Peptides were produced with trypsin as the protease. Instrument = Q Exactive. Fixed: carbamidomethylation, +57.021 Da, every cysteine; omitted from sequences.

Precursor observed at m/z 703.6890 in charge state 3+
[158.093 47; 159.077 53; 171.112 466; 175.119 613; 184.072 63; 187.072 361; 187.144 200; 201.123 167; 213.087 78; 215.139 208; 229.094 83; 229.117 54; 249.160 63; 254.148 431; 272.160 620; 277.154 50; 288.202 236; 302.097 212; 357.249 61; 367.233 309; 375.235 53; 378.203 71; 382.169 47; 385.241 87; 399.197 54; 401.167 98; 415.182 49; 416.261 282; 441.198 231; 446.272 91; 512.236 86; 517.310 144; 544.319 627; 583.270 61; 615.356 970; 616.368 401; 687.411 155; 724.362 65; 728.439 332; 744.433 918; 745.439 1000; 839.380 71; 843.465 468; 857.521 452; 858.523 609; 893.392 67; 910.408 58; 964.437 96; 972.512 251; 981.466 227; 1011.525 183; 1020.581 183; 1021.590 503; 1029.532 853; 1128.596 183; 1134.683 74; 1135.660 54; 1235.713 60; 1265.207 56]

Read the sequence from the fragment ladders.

Precursor (3+) at m/z 703.6890: neutral mass 2108.045 Da.

y-ion series, C-terminus onward, starting at 19.018 (water plus a proton):
y1 175.119: +156.101 = R
y2 288.202: +113.083 = L/I
y3 416.261: +128.059 = Q
y4 544.319: +128.058 = Q
y5 615.356: +71.037 = A
y6 728.439: +113.083 = L/I
y7 843.465: +115.026 = D
y8 972.512: +129.047 = E
y9 1029.532: +57.020 = G
y10 1128.596: +99.064 = V
The gap from the last y ion to the whole peptide (MH+) is 980.46, which corresponds to an unread stretch

b series read N-terminus first; origin at a proton (1.007):
b2 171.112: +170.105 = a gap consistent with A + V, or G + L/I
b4 399.197: +228.085 = a gap consistent with M + P, or N + N
b? 724.362: +325.165 = an unread stretch
b? 839.380: +115.018 = D
b? 981.466: +142.086 = possibly A + A

Reading, N- to C-terminus: [gap 170.105][gap 228.085][gap 325.165]D[gap 142.086]VGEDLAQQLR (unresolved stretches are given as masses). Mass does not tell L from I, so L stands for either.

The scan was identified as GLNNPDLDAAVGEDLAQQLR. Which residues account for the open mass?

GL accounts for the 170.105 gap (calc. 170.106).
NN accounts for the 228.085 gap (calc. 228.086).
PDL accounts for the 325.165 gap (calc. 325.164).
AA accounts for the 142.086 gap (calc. 142.074).
Whole peptide: calculated 2108.050 Da, measured 2108.045.

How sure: confident
Fragment annotation: y1 = 175.119 | y2 = 288.202 | y3 = 416.261 | y4 = 544.319 | y5 = 615.356 | y6 = 728.439 | y7 = 843.465 | y8 = 972.512 | y9 = 1029.532 | y10 = 1128.596 | b2 = 171.112 | b4 = 399.197 | b7 = 724.362 | b8 = 839.380 | b10 = 981.466 | y1-NH3 = 158.093 | y9-H2O = 1011.525 | b4-NH3 = 382.169 | b9-NH3 = 893.392 | b10-NH3 = 964.437 | internal-DA-CO = 159.077 | internal-DA = 187.072 | internal-DL-CO = 201.123 | internal-PD = 213.087 | internal-NN = 229.094 | internal-DL = 229.117 | internal-GED = 302.097 | internal-VGED = 401.167 | internal-DLDA = 415.182 | internal-PDLD = 441.198 | internal-PDLDA = 512.236 | internal-PDLDAA = 583.270
Likely interfering peptide: AVTLYLGAVAATVR (2+), giving b3 = 272.160 | y3 = 375.235 | b4 = 385.241 | y4 = 446.272 | y5 = 517.310 | y7 = 687.411 | y8 = 744.433 | y9 = 857.521 | y10 = 1020.581